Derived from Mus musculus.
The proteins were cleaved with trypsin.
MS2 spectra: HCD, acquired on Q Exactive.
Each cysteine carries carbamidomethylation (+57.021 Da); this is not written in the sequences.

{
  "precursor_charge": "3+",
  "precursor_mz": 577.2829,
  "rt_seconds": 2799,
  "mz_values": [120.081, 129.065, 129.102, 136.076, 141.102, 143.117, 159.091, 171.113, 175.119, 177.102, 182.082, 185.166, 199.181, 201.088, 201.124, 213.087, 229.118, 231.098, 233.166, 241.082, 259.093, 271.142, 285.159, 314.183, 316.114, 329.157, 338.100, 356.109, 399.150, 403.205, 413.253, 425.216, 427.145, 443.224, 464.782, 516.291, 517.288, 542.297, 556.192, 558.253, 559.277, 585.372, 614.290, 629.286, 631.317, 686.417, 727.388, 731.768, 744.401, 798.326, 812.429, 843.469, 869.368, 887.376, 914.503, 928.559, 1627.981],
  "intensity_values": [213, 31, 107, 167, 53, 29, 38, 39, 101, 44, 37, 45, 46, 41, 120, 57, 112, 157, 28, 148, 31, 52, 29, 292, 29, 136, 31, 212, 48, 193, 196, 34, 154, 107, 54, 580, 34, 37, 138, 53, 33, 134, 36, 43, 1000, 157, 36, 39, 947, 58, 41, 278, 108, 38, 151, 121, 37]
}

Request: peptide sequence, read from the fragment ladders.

The precursor appears at m/z 577.2829 with charge 3+; its neutral mass is 1728.827 Da.

Reading the y ions from the C-terminus, with water plus a proton (19.018) as the start:
y1 175.119: +156.101 = R
y3 403.205: +228.086 = a gap (could be M + P, or N + N, in either order)
y4 516.291: +113.086 = L/I
y5 631.317: +115.026 = D
y6 744.401: +113.084 = L/I
y7 843.469: +99.068 = V
y8 914.503: +71.034 = A
What remains between the final y ion and the whole peptide (MH+)? 815.33 = a gap of unknown composition

b-ion series, N-terminus onward, starting at 1.007 (a proton):
b2 259.093: +258.086 = perhaps E + E
b? 887.376: +628.283 = a gap of unknown composition

Joining the ladders at b 259.093 and y 914.503: 557.25 = a gap of unknown composition

The steps fix <258.086><557.25>AVLDL<228.086>R, where a mass stands for residues that they leave open. Read L as L or I.

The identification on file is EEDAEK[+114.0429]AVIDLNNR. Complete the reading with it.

Gap 258.086 -> EE (258.085)
Gap 557.25 -> DAEK[+114.0429] (557.245)
Gap 228.086 -> NN (228.086)
Its calculated mass is 1728.828 Da, and the precursor gives 1728.827.

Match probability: 99%
Annotation:
631.317: y5+
744.401: y6+
516.291: y4+
314.183: int. K[+114.0429]A
843.469: y7+
356.109: b3-H2O+
413.253: int. K[+114.0429]AV
403.205: y3+
231.098: a2+
427.145: b4-H2O+
914.503: y8+
241.082: b2-H2O+
556.192: b5-H2O+
201.124: int. ID-CO
229.118: int. ID
869.368: b7-H2O+
443.224: int. AEK[+114.0429]
175.119: y1+
798.326: b6-H2O+
558.253: int. DAEK[+114.0429]
201.088: int. AE
171.113: int. AV
887.376: b7+
542.297: int. EK[+114.0429]AV
614.290: y5-NH3+
425.216: int. AEK[+114.0429]-H2O
259.093: b2+
143.117: int. AV-CO
316.114: int. EDA